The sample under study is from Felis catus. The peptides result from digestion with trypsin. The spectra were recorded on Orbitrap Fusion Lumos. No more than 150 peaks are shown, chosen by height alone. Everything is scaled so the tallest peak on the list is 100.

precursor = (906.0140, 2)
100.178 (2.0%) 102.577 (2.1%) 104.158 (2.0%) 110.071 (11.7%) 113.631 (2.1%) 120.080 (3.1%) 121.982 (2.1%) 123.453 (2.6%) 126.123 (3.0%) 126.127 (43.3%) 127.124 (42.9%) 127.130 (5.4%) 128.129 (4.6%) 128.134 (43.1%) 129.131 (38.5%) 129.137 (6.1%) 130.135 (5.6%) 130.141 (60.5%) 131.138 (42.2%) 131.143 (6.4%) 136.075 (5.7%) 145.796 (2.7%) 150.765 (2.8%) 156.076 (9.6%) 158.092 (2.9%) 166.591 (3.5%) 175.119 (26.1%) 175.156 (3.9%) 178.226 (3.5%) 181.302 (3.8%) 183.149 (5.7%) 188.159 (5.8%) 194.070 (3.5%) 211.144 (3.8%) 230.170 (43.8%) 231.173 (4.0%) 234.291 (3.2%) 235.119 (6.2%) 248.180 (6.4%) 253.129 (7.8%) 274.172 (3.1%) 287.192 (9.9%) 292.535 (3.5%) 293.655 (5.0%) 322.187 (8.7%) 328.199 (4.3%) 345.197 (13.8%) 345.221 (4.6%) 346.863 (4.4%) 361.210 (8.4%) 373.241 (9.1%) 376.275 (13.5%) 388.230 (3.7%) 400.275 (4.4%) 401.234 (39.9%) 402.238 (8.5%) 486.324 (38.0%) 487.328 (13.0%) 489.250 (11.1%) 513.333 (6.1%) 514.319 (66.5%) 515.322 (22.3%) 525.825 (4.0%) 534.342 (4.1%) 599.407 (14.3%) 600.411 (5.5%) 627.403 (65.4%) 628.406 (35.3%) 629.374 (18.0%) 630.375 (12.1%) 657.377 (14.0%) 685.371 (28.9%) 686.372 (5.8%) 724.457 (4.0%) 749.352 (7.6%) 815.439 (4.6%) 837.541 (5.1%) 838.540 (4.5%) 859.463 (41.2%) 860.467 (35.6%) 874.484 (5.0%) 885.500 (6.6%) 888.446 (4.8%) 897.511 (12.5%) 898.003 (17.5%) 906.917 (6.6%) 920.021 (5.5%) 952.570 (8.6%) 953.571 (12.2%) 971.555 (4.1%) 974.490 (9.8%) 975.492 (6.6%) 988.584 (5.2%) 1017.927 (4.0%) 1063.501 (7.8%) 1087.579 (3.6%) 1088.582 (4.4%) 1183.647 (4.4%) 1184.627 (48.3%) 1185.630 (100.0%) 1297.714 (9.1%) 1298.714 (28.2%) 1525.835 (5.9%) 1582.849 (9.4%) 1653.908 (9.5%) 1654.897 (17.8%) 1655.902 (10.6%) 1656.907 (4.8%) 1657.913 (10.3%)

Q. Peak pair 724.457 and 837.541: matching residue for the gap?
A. Observed 113.084, residue mass 113.084, matched to leucine or isoleucine (L/I).

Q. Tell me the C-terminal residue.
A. Arginine [R].

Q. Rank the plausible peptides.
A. (tmt)-GNILPIN(deam)TEGNIGIR
Probability correct: 99%

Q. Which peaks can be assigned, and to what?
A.
126.12 reporter ion
126.13 reporter ion
127.12 reporter ion
127.13 reporter ion
128.13 reporter ion
128.13 reporter ion
129.13 reporter ion
129.14 reporter ion
130.14 reporter ion
130.14 reporter ion
131.14 reporter ion
131.14 reporter ion
158.09 y1-NH3
175.12 y1
183.15 LP-CO internal
211.14 LP internal
230.17 intact tag
231.17 intact tag iso1
287.19 b1
328.20 y3-NH3
345.22 y3
373.24 a2
401.23 b2
402.24 b2 iso1
486.32 a3
487.33 a3 iso1
514.32 b3
515.32 b3 iso1
599.41 a4
600.41 a4 iso1
627.40 b4
628.41 b4 iso1
629.37 y6
630.38 y6 iso1
724.46 b5
837.54 b6
838.54 b6 iso1
859.46 y8
860.47 y8 iso1
897.51 prec-NH3++
952.57 b7
974.49 y9
975.49 y9 iso1
1087.58 y10
1088.58 y10 iso1
1184.63 y11
1297.71 y12